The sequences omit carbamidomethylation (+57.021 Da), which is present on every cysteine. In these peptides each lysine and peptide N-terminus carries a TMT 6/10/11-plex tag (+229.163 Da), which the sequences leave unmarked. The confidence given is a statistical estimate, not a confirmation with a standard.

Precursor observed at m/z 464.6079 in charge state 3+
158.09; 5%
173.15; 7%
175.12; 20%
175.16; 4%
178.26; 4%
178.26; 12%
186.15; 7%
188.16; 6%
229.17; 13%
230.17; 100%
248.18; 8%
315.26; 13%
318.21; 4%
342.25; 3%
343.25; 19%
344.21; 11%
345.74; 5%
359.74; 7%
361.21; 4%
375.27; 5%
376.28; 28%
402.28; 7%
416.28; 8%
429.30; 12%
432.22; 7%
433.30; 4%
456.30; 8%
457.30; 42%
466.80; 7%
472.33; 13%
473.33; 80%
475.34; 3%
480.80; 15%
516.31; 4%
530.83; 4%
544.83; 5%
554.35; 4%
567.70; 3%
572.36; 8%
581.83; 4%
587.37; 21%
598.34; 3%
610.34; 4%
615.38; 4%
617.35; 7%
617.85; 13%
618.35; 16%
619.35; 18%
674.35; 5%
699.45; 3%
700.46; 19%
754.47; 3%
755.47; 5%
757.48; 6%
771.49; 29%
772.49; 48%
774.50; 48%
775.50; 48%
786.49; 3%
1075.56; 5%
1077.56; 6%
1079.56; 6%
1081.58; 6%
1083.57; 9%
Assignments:
y1 +R	175.12
y3 +QE	432.22
y5 +LE	674.35
y6++ +K	516.31
b1 +M	361.21
b2++ +K	359.74
b3++ +L	416.28
b4++ +E	480.80
b5++ +Q	544.83
y1-NH3	158.09
b2-H2O	700.46
cleaved tag	230.17
Candidate peptides:
* MKLEQER, 0.90
Chemical formula: C54[13C]8H108N14[15N]2O17S
Monoisotopic mass: 1390.8008 Da
Intensity explained: 23%
Cleavages seen: 6 of 6
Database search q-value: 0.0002
Measured neutral mass: 1390.802 Da

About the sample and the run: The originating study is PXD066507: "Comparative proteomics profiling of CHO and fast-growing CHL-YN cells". The sample comes from Cricetulus griseus. The study compares the proteomes of antibody-producing Chinese hamster lung (CHL-YN) cells, antibody-producing CHO-K1 cells and Chinese hamster lung tissue. The aim is to find which features of the fast-growing CHL-YN host come from the tissue and which are unique to the cell line. Biological triplicates of each group were TMT10plex-labelled, pooled and fractionated into 24 fractions, so each run holds all groups. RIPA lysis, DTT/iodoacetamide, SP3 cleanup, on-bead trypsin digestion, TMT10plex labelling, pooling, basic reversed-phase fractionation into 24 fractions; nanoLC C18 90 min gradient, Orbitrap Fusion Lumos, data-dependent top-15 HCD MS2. Recorded for this sample: tmt channels: CHO-K1-IgG cells, CHL-YN-IgG cells, lung tissue (triplicates); fraction: 12. For digestion, trypsin was used. The instrument in this experiment was Orbitrap Fusion Lumos; ions were fragmented by HCD.